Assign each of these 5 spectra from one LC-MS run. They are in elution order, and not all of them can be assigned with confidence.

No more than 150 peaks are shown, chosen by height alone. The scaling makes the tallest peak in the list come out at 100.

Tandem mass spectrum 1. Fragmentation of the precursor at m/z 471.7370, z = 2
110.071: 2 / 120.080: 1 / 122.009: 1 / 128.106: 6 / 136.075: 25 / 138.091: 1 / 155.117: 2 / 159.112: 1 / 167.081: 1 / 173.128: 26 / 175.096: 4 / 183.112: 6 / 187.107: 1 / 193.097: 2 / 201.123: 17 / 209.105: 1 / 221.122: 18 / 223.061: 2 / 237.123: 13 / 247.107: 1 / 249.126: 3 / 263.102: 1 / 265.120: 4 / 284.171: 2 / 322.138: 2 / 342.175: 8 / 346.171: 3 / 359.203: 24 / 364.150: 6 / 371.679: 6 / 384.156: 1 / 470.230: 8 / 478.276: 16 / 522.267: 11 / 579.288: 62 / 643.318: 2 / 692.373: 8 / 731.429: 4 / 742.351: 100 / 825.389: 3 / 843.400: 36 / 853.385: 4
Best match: VTYGYPSR (very strong, 99%)
Error: -1.3 ppm | Precursor neutral mass: 941.459 Da | Order not shown by the fragments: P6-R8
What each peak is:
ion	m/z
y6	742.351
y5	579.288
y7	843.400
a2	173.128
imm(Y)	136.075
y3	359.203
b2	201.123
internal-TY-CO	237.123
y4	522.267
y3-NH3	342.175
b2-H2O	183.112
y6 2+	371.679
internal-TY	265.120
y7-H2O	825.389
internal-TYG	322.138
internal-YGY	384.156
internal-TY-H2O	247.107

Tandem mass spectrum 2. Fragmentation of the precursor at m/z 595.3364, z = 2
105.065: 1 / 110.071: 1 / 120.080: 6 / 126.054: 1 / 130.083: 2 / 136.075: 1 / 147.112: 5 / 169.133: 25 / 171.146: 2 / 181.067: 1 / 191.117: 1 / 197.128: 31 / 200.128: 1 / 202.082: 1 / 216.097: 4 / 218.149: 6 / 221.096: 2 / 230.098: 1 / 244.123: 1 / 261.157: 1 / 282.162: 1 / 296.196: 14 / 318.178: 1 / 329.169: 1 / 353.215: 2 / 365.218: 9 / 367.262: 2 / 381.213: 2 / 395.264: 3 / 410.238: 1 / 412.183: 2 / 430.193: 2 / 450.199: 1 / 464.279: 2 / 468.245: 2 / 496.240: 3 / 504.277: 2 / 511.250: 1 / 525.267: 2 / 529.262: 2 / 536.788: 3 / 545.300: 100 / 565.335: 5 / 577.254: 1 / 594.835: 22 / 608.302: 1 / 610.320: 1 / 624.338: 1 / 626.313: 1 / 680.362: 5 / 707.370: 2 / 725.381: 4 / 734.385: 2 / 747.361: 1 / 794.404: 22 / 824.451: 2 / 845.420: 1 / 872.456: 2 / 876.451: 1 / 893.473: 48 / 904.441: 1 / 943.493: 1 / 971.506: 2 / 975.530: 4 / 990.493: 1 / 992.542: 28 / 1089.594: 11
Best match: VPVVVC(mmts)KDRK at M+1 (very strong, 99%)
Precursor neutral mass: 1188.658 Da (M+1 peak) | Order not shown by the fragments: V5-R9
What each peak is:
ion	m/z
y9 2+	545.300
y7	893.473
b2	197.128
y8	992.542
a2	169.133
p 2+	594.835
y6	794.404
b3	296.196
y9	1089.594
y1	147.112
b4	395.264
y9-NH3 2+	536.788
y7-NH3	876.451

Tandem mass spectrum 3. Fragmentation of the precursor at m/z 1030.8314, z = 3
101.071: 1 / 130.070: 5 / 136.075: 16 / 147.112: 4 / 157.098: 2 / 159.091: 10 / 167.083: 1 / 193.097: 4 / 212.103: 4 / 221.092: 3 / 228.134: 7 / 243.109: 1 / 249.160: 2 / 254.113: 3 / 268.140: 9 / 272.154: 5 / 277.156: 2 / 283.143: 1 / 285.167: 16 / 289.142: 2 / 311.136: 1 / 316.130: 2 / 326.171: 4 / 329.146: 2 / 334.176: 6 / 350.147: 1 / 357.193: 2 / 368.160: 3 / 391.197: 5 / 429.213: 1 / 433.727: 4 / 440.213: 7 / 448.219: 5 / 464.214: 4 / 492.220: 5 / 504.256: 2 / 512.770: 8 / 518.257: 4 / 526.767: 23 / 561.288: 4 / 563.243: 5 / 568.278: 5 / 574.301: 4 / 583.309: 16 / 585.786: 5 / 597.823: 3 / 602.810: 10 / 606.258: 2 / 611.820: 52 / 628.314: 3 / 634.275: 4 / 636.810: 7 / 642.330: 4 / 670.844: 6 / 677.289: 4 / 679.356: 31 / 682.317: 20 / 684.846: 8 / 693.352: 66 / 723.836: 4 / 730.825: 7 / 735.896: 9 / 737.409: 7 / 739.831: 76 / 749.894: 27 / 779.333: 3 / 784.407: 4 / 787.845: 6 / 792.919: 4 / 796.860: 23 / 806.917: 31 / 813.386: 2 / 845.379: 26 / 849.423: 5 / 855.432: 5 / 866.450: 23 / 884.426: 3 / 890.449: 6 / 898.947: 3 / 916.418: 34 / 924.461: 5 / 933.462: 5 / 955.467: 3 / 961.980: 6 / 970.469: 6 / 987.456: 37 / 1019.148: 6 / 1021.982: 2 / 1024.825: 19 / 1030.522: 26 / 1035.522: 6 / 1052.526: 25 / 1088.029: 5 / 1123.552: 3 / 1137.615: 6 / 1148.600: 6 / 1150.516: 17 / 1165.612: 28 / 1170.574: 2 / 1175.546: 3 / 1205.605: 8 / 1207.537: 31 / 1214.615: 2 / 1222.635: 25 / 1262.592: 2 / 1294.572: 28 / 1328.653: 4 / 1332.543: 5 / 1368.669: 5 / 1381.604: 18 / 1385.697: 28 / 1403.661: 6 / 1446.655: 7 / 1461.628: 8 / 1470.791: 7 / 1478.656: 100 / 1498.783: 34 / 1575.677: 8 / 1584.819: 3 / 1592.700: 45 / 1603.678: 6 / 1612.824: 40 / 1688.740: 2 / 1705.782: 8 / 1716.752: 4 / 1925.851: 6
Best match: QRPGQGLEWIGM(ox)IHPNSGSSNYNEKFK (very weak, 25%); else QRPGQGLEWIGMIH(ox)PNSGSSNYNEKFK (very weak, 5%); else none of these (moderate, 70%)
Precursor neutral mass: 3089.472 Da
What each peak is, taking the likeliest candidate:
ion	m/z
b11 2+	611.820
b10	1165.612
b11	1222.635
b9	1052.526
b9 2+	526.767
b8	866.450
p-H2O 3+	1024.825
b10 2+	583.309
imm(Y)	136.075
b2	285.167
imm(W)	159.091
b11-H2O 2+	602.810
b2-NH3	268.140
b11-NH3	1205.605
b7	737.409
y25 2+	1403.661
a10	1137.615
b8-NH3	849.423
y7-H2O	924.461
y1	147.112
b10-H2O 2+	574.301
b8 2+	433.727
b9-NH3 2+	518.257
y22 2+	1262.592
y2-NH3	277.156
internal-WIG	357.193
internal-LEW	429.213
internal-GQG	243.109
a1	101.071

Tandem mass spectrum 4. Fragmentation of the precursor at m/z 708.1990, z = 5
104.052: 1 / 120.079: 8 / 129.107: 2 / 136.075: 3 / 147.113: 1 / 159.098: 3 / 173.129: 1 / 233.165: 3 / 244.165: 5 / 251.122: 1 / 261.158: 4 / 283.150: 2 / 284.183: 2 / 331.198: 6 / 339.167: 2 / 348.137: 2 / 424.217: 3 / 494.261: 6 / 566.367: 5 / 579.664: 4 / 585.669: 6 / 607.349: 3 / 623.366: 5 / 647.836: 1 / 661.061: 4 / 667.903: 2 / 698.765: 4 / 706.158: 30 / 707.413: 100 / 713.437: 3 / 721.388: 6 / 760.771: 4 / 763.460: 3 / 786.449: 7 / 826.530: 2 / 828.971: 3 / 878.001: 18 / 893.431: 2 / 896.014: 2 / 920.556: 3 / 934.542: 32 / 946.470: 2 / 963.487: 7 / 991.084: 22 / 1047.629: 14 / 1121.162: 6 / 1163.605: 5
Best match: VSEALKKFRPQLQTQLILFMSLNQNIYSPK at M+2 (strong, 90%)
Precursor neutral mass: 3535.959 Da (M+2 peak) | Order not shown by the fragments: V1-Q15, S21-L22, N23-Q24
What each peak is:
ion	m/z
b16 2+	934.542
b17 2+	991.084
b15 2+	878.001
b18 2+	1047.629
imm(F)	120.079
y8	963.487
b15 3+	585.669
y3	331.198
y6	721.388
b19 2+	1121.162
y4	494.261
b16 3+	623.366
y2	244.165
y10	1163.605
b17 3+	661.061
internal-LF	261.158
y5	607.349
internal-LF-CO	233.165
imm(Y)	136.075
y8-NH3	946.470
imm(M)	104.052
y1	147.113

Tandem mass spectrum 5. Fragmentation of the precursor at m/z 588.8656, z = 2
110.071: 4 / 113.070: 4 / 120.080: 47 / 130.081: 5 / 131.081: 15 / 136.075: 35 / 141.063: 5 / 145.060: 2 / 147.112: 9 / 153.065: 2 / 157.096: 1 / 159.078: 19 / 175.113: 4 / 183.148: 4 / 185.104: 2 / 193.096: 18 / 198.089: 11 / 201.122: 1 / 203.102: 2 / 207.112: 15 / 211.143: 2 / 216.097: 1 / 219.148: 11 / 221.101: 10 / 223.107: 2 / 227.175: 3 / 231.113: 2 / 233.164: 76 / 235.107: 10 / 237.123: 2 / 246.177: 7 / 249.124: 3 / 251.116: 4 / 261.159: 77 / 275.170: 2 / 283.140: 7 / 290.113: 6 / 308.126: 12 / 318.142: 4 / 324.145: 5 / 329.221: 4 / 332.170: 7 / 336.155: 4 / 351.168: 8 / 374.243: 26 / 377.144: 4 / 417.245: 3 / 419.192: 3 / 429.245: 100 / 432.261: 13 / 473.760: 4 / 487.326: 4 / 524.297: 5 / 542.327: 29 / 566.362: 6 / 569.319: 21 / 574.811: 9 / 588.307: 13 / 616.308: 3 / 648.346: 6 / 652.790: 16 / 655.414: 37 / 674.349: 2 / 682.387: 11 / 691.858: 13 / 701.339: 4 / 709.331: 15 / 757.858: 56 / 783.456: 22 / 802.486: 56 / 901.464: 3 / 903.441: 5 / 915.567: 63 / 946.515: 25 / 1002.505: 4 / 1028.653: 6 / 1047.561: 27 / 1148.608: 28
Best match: FLFLLLGPAGK at M+1 (moderate, 80%); else none of these (very weak, 20%)
Precursor neutral mass: 1175.717 Da (M+1 peak)
What each peak is:
ion	m/z
y5	429.245
b2	261.159
a2	233.164
y9	915.567
imm(F)	120.080
y7	655.414
y6	542.327
internal-LFL	374.243
y1	147.112
internal-GPAG	283.140
y10	1028.653
internal-LFLL	487.326
internal-LL	227.175
y3	275.170

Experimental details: The proteins were cleaved with trypsin. The data come from LTQ Orbitrap Elite.